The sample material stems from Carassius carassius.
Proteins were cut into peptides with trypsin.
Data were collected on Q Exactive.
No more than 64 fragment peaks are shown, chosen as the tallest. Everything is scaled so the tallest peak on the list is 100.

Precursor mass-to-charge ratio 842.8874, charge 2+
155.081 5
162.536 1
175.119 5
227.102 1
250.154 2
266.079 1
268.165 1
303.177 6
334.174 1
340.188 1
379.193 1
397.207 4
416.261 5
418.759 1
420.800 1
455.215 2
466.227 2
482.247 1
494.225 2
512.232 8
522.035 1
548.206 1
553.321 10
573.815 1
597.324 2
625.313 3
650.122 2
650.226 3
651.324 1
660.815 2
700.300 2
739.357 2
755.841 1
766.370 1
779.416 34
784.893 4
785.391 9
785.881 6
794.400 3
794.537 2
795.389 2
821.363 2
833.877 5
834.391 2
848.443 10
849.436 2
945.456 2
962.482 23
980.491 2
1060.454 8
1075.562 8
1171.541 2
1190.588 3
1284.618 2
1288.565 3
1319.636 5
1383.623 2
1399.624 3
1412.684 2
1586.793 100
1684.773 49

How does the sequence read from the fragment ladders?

The precursor appears at m/z 842.8874 with charge 2+; its neutral mass is 1683.760 Da.

Here is the y series, read from the C-terminus and starting from water plus a proton (19.018):
y1 175.119: +156.101 = R
y2 303.177: +128.058 = Q
y3 416.261: +113.084 = L/I
y4 553.321: +137.060 = H
y6 779.416: +226.095 = possibly E + P (order not shown)
y? 1060.454: +281.038 = a gap (residues unknown)
y? 1288.565: +228.111 = possibly D + L/I, or E + V, or M + P (order not shown)
From the last y ion up to MH+: 396.20 = a gap (residues unknown)

b ladder (N-terminus first), start = proton (1.007):
b2 155.081: +154.074 = possibly G + P (order not shown)
b3 268.165: +113.084 = L/I
b4 397.207: +129.042 = E
b5 512.232: +115.025 = D
b6 625.313: +113.081 = L/I
b7 739.357: +114.044 = N

Given the precursor mass, the b ion at 739.357 and the y ion at 779.416 break bonds that are 167.00 apart: S(+79.97)

What the steps support is <gap 154.074>LEDLNS(+79.97)<gap 226.095>HLQR; they leave the rest open. Leu and Ile weigh the same, so both are written L.

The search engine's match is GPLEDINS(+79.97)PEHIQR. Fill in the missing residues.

GP accounts for the 154.074 gap (calc. 154.074).
PE accounts for the 226.095 gap (calc. 226.095).
Whole peptide: calculated 1683.762 Da, measured 1683.760.

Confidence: almost certain
Marked peaks: [(175.119, "y1+"), (303.177, "y2+"), (416.261, "y3+"), (553.321, "y4+"), (779.416, "y6+"), (1060.454, "y8+"), (1288.565, "y10+"), (155.081, "b2+"), (268.165, "b3+"), (397.207, "b4+"), (512.232, "b5+"), (625.313, "b6+"), (739.357, "b7+"), (848.443, "y7-H3PO4+"), (962.482, "y8-H3PO4+"), (1075.562, "y9-H3PO4+"), (1190.588, "y10-H3PO4+"), (1319.636, "y11-H3PO4+"), (700.300, "y11-H2O++"), (250.154, "b3-H2O+"), (379.193, "b4-H2O+"), (494.225, "b5-H2O+"), (1171.541, "b11-H3PO4+"), (1284.618, "b12-H3PO4+"), (1412.684, "b13-H3PO4+"), (597.324, "a6+"), (833.877, "parent-H2O++"), (1684.773, "parent+"), (227.102, "PE internal"), (340.188, "PLE internal"), (455.215, "PLED internal")]